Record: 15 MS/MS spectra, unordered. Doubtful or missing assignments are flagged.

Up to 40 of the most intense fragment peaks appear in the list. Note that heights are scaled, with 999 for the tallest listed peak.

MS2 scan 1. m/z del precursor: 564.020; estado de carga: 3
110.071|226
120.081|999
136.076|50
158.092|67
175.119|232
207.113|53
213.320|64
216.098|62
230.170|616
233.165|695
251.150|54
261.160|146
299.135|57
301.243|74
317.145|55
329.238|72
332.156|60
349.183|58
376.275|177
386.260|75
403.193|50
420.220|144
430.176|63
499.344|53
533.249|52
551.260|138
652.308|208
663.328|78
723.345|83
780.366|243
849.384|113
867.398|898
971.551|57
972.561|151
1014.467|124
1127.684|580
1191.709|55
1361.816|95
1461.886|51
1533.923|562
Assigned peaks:
y1+	376.275
y6+	1191.709
y8+	1361.816
b1+	329.238
b2+	386.260
b3+	499.344
a1+	301.243
cleaved tag	230.170
Interpretation: [+229.1629]-VGISQENK[+229.1629]K[+229.1629]
How sure: 90%
Competing matches: none
Mods: a TMT 6/10/11-plex tag on the N-terminus, a TMT 6/10/11-plex tag on K8 and a TMT 6/10/11-plex tag on K9 | Elemental formula: C66[13C]12H135N16[15N]3O21 | Precursor neutral mass: 1689.038 Da

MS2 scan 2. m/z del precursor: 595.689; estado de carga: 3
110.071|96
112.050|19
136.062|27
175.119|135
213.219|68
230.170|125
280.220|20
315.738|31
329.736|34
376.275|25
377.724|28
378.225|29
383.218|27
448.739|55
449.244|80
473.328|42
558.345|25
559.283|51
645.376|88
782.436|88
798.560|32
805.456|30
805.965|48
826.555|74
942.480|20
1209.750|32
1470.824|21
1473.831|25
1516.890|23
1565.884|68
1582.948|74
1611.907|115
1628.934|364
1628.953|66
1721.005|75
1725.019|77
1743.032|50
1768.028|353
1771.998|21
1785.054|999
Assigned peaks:
y1+	175.119
y5+	559.283
b2++	329.736
b4+	826.555
y8-NH3+	942.480
b7-NH3+	1209.750
a4+	798.560
prec+	1785.054
cleaved tag	230.170
Interpretation: [+229.1629]-K[+229.1629]APAPFRPASER
How sure: 90%
Competing matches: none
Mods: a TMT 6/10/11-plex tag on the N-terminus and a TMT 6/10/11-plex tag on K1 | Elemental formula: C75[13C]8H135N21[15N]2O20 | Precursor neutral mass: 1784.045 Da

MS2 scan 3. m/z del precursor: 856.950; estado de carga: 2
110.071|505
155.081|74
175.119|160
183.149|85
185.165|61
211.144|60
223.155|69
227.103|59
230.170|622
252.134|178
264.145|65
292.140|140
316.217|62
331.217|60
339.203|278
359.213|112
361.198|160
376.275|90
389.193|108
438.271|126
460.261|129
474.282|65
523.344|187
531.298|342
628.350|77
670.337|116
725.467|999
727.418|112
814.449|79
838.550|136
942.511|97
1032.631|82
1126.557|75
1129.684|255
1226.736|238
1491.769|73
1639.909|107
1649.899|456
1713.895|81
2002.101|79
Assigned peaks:
y1+	376.275
y2+	523.344
b4-CH4SO+	670.337
b8-CH4SO+	1126.557
a1+	316.217
cleaved tag	230.170
Interpretation: [+229.1629]-NM[+15.9949]QDLVEDFK[+229.1629]
How sure: 60%
Competing matches: another sequence or form 40%
Precursor neutral mass: 1711.885 Da

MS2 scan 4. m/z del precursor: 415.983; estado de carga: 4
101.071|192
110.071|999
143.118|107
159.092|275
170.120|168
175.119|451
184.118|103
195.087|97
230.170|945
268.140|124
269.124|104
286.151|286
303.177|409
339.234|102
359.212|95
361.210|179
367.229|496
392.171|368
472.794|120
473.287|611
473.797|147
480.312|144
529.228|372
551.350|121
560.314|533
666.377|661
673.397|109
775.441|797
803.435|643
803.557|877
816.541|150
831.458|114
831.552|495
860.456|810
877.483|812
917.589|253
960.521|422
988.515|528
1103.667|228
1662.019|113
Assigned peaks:
y1+	175.119
y2+	303.177
y4+	473.287
y5+	560.314
y6+	673.397
b1+	367.229
b1++	184.118
b2+	480.312
b3+	551.350
b4+	666.377
b5+	803.435
b6+	860.456
b7+	988.515
y2-NH3+	286.151
a1+	339.234
a5+	775.441
a7+	960.521
HG internal	195.087
immonium Q	101.071
immonium H	110.071
cleaved tag	230.170
Interpretation: [+229.1629]-HLADHGQLSGIQR
How sure: 99%
Competing matches: none
Mods: a TMT 6/10/11-plex tag on the N-terminus | Elemental formula: C68[13C]4H118N23[15N]O21 | Precursor neutral mass: 1659.903 Da

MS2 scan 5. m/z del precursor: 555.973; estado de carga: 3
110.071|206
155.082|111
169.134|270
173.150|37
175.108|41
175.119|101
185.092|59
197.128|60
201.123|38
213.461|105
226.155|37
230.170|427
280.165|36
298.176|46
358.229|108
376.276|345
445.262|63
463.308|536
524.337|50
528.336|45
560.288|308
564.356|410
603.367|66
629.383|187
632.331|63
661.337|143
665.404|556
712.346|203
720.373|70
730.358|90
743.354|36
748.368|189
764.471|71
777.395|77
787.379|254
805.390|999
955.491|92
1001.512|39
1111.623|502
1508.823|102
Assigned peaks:
y1+	376.276
y2+	463.308
y3+	564.356
y4+	665.404
y5+	764.471
b1+	358.229
b2+	445.262
b3+	560.288
b4+	661.337
b5+	748.368
b6+	805.390
b8+	1001.512
b5-H2O+	730.358
b6-H2O+	787.379
a5+	720.373
a6+	777.395
GP internal	155.082
PV-CO internal	169.134
PV internal	197.128
VT internal	201.123
PVT-H2O internal	280.165
PVT internal	298.176
cleaved tag	230.170
Interpretation: [+229.1629]-QSDTSGPVTTSK[+229.1629]
How sure: 99%
Competing matches: none
Mods: a TMT 6/10/11-plex tag on the N-terminus and a TMT 6/10/11-plex tag on K12 | Elemental formula: C64[13C]8H122N16[15N]2O26 | Precursor neutral mass: 1664.897 Da

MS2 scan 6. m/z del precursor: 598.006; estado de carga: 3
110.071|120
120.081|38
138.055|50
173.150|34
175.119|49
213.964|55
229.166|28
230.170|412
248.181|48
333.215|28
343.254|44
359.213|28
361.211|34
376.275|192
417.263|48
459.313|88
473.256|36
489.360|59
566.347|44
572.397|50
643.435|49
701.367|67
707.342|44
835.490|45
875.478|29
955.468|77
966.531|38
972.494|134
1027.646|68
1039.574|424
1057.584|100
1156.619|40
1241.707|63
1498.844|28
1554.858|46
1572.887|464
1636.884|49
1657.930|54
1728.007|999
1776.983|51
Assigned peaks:
y1+	376.275
b1+	359.213
b2+	473.256
b4+	701.367
b6+	972.494
b8+	1156.619
y2-CH4SO+	459.313
y3-CH4SO+	572.397
y4-CH4SO+	643.435
y7-CH4SO+	1027.646
b6-NH3+	955.468
cleaved tag	230.170
Interpretation: [+229.1629]-ENLDRDIALM[+15.9949]K[+229.1629]
How sure: 90%
Competing matches: none
Mods: a TMT 6/10/11-plex tag on the N-terminus, oxidation on M10 and a TMT 6/10/11-plex tag on K11 | Elemental formula: C71[13C]8H136N18[15N]2O24S | Precursor neutral mass: 1790.996 Da

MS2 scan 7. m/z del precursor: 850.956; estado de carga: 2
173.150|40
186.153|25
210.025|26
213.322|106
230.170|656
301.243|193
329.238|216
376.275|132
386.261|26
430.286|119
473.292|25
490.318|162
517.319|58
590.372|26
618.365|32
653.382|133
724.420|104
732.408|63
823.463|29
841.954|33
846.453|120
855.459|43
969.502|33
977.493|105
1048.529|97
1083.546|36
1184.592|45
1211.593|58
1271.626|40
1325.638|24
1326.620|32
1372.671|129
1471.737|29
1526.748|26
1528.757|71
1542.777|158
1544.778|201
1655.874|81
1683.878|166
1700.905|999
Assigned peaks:
y1+	376.275
y2+	490.318
y3+	653.382
y4+	724.420
y5+	855.459
y6+	969.502
y7+	1083.546
y8+	1184.592
y9+	1271.626
y10+	1372.671
b1+	329.238
b2+	430.286
b3+	517.319
b4+	618.365
b5+	732.408
b6+	846.453
b7+	977.493
b8+	1048.529
b9+	1211.593
b10+	1325.638
y2-NH3+	473.292
a1+	301.243
a4+	590.372
prec-H2O++	841.954
prec+	1700.905
cleaved tag	230.170
Interpretation: [+229.1629]-VTSTNNMAYNK[+229.1629]
How sure: 99%
Competing matches: none
Mods: a TMT 6/10/11-plex tag on the N-terminus and a TMT 6/10/11-plex tag on K11 | Elemental formula: C67[13C]8H123N17[15N]2O23S | Precursor neutral mass: 1699.897 Da

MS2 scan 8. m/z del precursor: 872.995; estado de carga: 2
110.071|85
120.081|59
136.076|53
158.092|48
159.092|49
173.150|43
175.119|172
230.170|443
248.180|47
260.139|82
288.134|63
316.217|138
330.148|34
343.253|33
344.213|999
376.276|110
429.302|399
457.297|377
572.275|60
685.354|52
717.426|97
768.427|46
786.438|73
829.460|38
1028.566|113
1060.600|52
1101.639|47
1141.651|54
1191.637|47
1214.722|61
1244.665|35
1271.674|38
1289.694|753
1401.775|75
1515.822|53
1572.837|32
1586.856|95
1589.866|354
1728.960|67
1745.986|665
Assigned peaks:
y1+	175.119
y6+	717.426
y9+	1060.600
y10+	1191.637
y12+	1401.775
b1+	344.213
b2+	457.297
b5+	786.438
b7+	1028.566
b8+	1141.651
y1-NH3+	158.092
y11-NH3+	1271.674
b5-H2O+	768.427
a1+	316.217
a2+	429.302
PMT internal	330.148
PMTLE internal	572.275
PMTLEL internal	685.354
cleaved tag	230.170
Interpretation: [+229.1629]-NIPMTLELLQSTR
How sure: 99%
Competing matches: none
Mods: a TMT 6/10/11-plex tag on the N-terminus | Elemental formula: C73[13C]4H134N19[15N]O23S | Precursor neutral mass: 1743.975 Da

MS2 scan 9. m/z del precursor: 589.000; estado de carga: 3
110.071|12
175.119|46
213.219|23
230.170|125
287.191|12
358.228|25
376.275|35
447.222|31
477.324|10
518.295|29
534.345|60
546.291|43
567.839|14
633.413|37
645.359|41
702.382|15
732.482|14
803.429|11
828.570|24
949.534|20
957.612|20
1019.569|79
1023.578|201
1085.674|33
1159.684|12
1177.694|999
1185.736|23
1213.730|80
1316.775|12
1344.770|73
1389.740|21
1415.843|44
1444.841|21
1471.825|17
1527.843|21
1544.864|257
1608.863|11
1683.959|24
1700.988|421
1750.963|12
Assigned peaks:
y1+	175.119
b1+	358.228
b3+	828.570
b4+	957.612
b5+	1085.674
b6+	1213.730
b7+	1344.770
a6+	1185.736
a7+	1316.775
cleaved tag	230.170
Interpretation: [+229.1629]-QLK[+229.1629]EQQMVM[+15.9949]R
How sure: 75%
Competing matches: [+229.1629]-QLK[+229.1629]EQQM[+15.9949]VMR 15%
The fragments leave the site open.
Precursor neutral mass: 1763.978 Da

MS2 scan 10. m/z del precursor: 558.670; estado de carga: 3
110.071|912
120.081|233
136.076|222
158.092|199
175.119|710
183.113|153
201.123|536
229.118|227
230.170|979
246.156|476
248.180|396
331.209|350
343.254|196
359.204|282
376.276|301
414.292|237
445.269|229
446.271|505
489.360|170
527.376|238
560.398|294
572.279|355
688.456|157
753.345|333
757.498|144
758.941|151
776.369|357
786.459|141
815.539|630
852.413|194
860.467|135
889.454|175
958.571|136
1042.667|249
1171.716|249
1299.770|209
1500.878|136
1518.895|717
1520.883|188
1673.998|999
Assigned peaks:
y1+	175.119
b1+	343.254
b3+	815.539
b5+	1042.667
b6+	1171.716
b7+	1299.770
y1-NH3+	158.092
prec+	1673.998
cleaved tag	230.170
Interpretation: [+229.1629]-LK[+229.1629]DVQEQLSR
How sure: 99%
Competing matches: none
Mods: a TMT 6/10/11-plex tag on the N-terminus and a TMT 6/10/11-plex tag on K2 | Elemental formula: C67[13C]8H130N18[15N]2O22 | Precursor neutral mass: 1672.988 Da

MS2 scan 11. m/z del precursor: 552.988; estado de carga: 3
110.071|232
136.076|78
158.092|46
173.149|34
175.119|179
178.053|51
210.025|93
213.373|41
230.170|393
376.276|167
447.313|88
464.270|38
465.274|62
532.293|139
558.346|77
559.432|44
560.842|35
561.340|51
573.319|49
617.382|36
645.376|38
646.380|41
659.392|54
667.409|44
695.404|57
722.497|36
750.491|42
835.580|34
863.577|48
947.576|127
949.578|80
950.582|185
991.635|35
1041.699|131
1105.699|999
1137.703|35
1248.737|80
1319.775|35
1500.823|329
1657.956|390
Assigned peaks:
y1+	175.119
b2+	750.491
b3+	863.577
b4+	991.635
b5++	560.842
b6+	1248.737
b7+	1319.775
y1-NH3+	158.092
a1+	559.432
a2+	722.497
a3+	835.580
immonium Y	136.076
cleaved tag	230.170
Interpretation: [+229.1629]-K[+229.1629]YLQEQAYR
How sure: 90%
Competing matches: none
Mods: a TMT 6/10/11-plex tag on the N-terminus and a TMT 6/10/11-plex tag on K1 | Elemental formula: C70[13C]8H123N17[15N]2O20 | Precursor neutral mass: 1655.942 Da

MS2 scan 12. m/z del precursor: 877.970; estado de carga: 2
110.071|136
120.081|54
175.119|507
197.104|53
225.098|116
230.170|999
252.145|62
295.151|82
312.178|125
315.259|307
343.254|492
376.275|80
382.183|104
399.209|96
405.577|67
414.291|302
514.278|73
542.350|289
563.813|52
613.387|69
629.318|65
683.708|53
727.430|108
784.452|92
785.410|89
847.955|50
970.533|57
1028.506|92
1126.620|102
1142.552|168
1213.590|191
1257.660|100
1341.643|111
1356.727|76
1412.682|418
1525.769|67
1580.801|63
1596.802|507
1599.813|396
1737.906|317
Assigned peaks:
y1+	175.119
y2+	312.178
y3+	399.209
y5+	629.318
y7+	785.410
y9+	1028.506
y10+	1142.552
y11+	1213.590
y12+	1341.643
y13+	1412.682
b1+	343.254
b2+	414.291
b3+	542.350
b4+	613.387
b5+	727.430
b6+	784.452
b7+	970.533
b9+	1126.620
b10+	1257.660
b11+	1356.727
y2-NH3+	295.151
y3-NH3+	382.183
a1+	315.259
SH-CO internal	197.104
SH internal	225.098
immonium H	110.071
cleaved tag	230.170
Interpretation: [+229.1629]-LAQANGWGVMVSHR
How sure: 99%
Competing matches: none
Mods: a TMT 6/10/11-plex tag on the N-terminus | Elemental formula: C74[13C]4H124N23[15N]O20S | Precursor neutral mass: 1753.925 Da

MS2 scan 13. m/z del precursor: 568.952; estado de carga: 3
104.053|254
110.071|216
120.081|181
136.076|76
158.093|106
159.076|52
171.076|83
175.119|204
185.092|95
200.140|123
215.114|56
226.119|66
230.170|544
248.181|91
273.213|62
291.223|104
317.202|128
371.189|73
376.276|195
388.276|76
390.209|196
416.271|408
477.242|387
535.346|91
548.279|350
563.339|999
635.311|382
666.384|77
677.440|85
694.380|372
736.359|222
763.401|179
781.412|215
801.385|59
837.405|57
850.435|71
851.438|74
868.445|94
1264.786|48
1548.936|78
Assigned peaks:
y1+	175.119
y4+	390.209
y5+	477.242
y6+	548.279
y7+	635.311
y8+	736.359
y9+	837.405
b1+	317.202
b2+	416.271
b3+	563.339
b4+	694.380
b5+	781.412
b6+	868.445
y1-NH3+	158.093
y2-NH3+	215.114
b5-H2O+	763.401
b6-H2O+	850.435
a2+	388.276
a3+	535.346
a4+	666.384
SA internal	159.076
immonium M	104.053
immonium F	120.081
cleaved tag	230.170
b6-H2O+ iso1	851.438
Interpretation: [+229.1629]-SVFMSSTTSASGTGR
How sure: 99%
Competing matches: none
Mods: a TMT 6/10/11-plex tag on the N-terminus | Elemental formula: C67[13C]4H118N19[15N]O26S | Precursor neutral mass: 1703.834 Da

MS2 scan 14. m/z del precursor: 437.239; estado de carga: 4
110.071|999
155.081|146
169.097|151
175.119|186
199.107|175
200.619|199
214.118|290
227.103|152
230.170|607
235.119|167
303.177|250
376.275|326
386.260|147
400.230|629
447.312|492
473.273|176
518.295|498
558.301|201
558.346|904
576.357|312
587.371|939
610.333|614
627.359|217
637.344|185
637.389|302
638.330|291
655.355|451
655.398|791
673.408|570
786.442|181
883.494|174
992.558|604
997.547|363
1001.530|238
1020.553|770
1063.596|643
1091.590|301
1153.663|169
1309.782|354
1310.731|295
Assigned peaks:
y1+	175.119
y3+	303.177
y4+	400.230
y4++	200.619
y6+	558.301
y7+	655.355
b6+	786.442
b7+	883.494
b8+	1020.553
b9+	1091.590
y7-H2O+	637.344
y7-NH3+	638.330
a8+	992.558
a9+	1063.596
immonium H	110.071
cleaved tag	230.170
Interpretation: [+229.1629]-GQGASRPHAPGTPAGR
How sure: 99%
Competing matches: none
Mods: a TMT 6/10/11-plex tag on the N-terminus | Elemental formula: C70[13C]4H121N26[15N]O22 | Precursor neutral mass: 1744.927 Da

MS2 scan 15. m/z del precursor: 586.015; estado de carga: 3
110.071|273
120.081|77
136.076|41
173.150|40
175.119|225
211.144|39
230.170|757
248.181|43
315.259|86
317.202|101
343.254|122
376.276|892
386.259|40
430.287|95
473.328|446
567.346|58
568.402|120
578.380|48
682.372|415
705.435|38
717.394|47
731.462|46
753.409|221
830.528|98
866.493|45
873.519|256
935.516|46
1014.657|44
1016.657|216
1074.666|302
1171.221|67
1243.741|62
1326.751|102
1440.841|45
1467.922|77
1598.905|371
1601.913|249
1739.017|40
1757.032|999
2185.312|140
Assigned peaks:
y1+	175.119
y7+	1074.666
y9+	1326.751
b1+	317.202
b2+	430.287
b3+	567.346
b4+	682.372
b5+	753.409
b6+	866.493
y5-NH3+	873.519
immonium H	110.071
cleaved tag	230.170
Interpretation: [+229.1629]-SLHDALC[+57.0215]VVK[+229.1629]R
How sure: 99%
Competing matches: none
Mods: a TMT 6/10/11-plex tag on the N-terminus, carbamidomethylation on C7 and a TMT 6/10/11-plex tag on K10 | Elemental formula: C71[13C]8H136N20[15N]2O20S | Precursor neutral mass: 1755.023 Da

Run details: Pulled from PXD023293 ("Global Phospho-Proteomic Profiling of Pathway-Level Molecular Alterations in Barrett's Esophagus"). Sample from Homo sapiens. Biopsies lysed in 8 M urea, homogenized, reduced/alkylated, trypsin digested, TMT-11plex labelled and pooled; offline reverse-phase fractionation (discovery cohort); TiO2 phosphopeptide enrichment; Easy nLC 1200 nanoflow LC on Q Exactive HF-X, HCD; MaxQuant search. The peptides result from digestion with trypsin. The instrument in this experiment was Q Exactive HF-X. The peak lists were processed by MaxQuant, which moves fragments of known charge to their 1+ m/z.